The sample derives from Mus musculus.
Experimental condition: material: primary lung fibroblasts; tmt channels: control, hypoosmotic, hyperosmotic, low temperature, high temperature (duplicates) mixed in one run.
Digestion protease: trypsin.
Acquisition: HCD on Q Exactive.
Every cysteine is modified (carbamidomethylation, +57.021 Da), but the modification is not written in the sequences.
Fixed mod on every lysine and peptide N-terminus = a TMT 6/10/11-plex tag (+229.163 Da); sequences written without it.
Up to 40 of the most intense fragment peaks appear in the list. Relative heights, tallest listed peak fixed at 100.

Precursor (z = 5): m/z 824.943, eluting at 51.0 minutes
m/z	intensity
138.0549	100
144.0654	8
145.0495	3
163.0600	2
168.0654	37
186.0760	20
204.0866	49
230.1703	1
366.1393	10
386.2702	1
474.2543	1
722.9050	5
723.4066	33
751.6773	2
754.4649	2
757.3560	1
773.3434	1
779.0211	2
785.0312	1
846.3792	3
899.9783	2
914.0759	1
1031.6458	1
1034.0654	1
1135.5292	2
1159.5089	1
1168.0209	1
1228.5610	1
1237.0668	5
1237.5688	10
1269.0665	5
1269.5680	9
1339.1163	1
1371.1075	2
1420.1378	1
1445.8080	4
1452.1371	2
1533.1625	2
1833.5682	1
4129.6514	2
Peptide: no reliable match
Neutral mass: 4119.679 Da